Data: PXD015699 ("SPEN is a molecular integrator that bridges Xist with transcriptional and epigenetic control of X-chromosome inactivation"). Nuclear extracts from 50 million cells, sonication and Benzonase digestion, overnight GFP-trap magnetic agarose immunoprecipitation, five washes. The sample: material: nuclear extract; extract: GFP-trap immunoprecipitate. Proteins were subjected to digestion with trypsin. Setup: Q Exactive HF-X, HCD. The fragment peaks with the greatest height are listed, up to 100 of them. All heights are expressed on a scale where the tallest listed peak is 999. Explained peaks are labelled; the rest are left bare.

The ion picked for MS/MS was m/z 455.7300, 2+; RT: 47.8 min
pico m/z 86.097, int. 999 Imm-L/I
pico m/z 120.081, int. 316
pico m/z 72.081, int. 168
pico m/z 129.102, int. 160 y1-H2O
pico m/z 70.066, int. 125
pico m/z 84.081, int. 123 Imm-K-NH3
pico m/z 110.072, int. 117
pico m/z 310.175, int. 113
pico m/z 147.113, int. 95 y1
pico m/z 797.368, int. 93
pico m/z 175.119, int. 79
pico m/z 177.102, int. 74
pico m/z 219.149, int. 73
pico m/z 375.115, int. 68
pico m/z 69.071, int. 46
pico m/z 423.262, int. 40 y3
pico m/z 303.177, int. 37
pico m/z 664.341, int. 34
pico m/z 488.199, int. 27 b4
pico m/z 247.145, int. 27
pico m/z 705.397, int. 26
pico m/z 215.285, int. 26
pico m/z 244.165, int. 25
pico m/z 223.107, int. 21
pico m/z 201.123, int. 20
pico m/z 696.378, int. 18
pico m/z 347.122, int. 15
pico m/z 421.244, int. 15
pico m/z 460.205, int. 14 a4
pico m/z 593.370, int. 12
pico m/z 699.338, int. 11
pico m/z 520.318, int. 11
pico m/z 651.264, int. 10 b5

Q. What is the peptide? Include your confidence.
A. KDEDYLK
Confidence in the match: probable
Competing matches: none found

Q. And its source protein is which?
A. Rho GTPase-activating protein 20 (Arhgap20, Q6IFT4), residues 738 to 744.

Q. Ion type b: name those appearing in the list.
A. b4 and b5.